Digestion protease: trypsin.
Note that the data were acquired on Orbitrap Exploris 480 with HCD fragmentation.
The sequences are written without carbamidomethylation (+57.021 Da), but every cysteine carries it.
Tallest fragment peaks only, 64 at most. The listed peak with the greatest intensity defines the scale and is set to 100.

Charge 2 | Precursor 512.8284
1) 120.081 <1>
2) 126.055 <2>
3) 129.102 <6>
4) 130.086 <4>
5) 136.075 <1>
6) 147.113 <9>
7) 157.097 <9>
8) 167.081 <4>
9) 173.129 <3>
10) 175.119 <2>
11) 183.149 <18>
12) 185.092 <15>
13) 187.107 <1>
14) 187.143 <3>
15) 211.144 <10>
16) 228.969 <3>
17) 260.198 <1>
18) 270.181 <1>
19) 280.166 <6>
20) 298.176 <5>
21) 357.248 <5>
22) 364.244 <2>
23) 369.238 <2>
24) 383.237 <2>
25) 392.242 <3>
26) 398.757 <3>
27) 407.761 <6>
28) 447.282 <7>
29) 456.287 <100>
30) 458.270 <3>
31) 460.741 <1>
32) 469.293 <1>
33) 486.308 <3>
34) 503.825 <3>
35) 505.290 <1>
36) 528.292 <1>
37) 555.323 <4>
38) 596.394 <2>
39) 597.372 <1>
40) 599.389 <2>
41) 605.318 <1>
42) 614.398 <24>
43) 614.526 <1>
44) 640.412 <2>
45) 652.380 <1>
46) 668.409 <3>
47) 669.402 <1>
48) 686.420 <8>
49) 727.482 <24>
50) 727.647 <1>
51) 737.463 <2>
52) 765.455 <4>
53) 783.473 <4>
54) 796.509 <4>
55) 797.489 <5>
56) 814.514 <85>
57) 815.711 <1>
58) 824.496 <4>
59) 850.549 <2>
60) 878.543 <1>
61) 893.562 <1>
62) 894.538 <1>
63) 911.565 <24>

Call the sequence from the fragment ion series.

Precursor m/z 512.8284, charge 2+, neutral mass 1023.642 Da.

y ions read from the C-terminal end; the starting point is water plus a proton (19.018):
y1 147.113: +128.095 = K
y2 260.198: +113.085 = L/I
y3 357.248: +97.050 = P
y5 614.398: +257.150 = perhaps E + K, or R + T (order unknown)
y6 727.482: +113.084 = L/I
y7 814.514: +87.032 = S
y8 911.565: +97.051 = P
Last y ion to whole peptide (MH+): 113.08 = L/I

b ladder as read from the N-terminus, with a proton (1.007) as the base:
b2 211.144: +210.137 = perhaps L/I + P (order unknown)
b3 298.176: +87.032 = S
b? 668.409: +370.233 = a stretch of undetermined residues
b? 765.455: +97.046 = P
b? 878.543: +113.088 = L/I
Mass difference, last b ion to MH+ minus H2O: 128.10 = K

The steps fix LPSL<257.150>PLK, where a mass stands for residues that they leave open. L stands for leucine or isoleucine, which have the same mass.

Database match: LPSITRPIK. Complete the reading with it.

Gap 257.150 -> TR (257.149)
The peptide's calculated mass is 1023.644 Da.

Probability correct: 99%
Annotation: 147.113 -> y1; 260.198 -> y2; 357.248 -> y3; 614.398 -> y5; 727.482 -> y6; 364.244 -> y6^2; 814.514 -> y7; 407.761 -> y7^2; 911.565 -> y8; 456.287 -> y8^2; 211.144 -> b2; 298.176 -> b3; 668.409 -> b6; 765.455 -> b7; 383.237 -> b7^2; 878.543 -> b8; 129.102 -> y1-H2O; 130.086 -> y1-NH3; 597.372 -> y5-NH3; 796.509 -> y7-H2O; 797.489 -> y7-NH3; 398.757 -> y7-H2O^2; 893.562 -> y8-H2O; 894.538 -> y8-NH3; 447.282 -> y8-H2O^2; 280.166 -> b3-H2O; 183.149 -> a2; 270.181 -> a3; 640.412 -> a6; 737.463 -> a7; 850.549 -> a8; 503.825 -> p-H2O^2; 157.097 -> int. PS-CO; 167.081 -> int. PS-H2O; 185.092 -> int. PS; 458.270 -> int. SITR; 555.323 -> int. PSITR; 652.380 -> int. PSITRP